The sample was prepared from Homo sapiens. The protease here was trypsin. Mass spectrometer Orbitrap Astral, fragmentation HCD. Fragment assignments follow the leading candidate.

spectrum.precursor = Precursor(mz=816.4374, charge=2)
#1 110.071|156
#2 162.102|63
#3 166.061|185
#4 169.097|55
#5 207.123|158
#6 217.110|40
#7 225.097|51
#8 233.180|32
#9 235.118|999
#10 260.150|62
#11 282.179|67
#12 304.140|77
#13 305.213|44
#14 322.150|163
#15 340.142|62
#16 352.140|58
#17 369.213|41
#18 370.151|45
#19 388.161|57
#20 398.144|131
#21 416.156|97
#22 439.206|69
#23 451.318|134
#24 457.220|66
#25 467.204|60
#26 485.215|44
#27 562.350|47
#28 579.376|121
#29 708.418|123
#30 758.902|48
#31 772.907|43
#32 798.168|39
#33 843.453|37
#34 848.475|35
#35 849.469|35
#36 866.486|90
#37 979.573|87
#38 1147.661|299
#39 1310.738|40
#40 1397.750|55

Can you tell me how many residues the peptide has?
12 residues long.

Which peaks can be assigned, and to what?
451.318 [y1] | 579.376 [y2] | 708.418 [y3] | 866.486 [y5] | 979.573 [y6] | 1147.661 [y8] | 1397.750 [y10] | 235.118 [b2] | 322.150 [b3] | 485.215 [b4] | 562.350 [y2-NH3] | 848.475 [y5-H2O] | 758.902 [y11-H2O^2+] | 217.110 [b2-H2O] | 304.140 [b3-H2O] | 467.204 [b4-H2O] | 207.123 [a2] | 457.220 [a4] | 169.097 [internal PA] | 225.097 [internal HS] | 282.179 [internal PAL] | 369.213 [internal PALS] | 370.151 [internal HSY-H2O] | 388.161 [internal HSY] | 110.071 [imm. H] | 305.213 [tag ion]

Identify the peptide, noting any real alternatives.
* PHSYPALSAEQK(+304.21): near certain

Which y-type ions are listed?
y1, y2, y3, y5, y6, y8 and y10.

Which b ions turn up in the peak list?
b2, b3 and b4.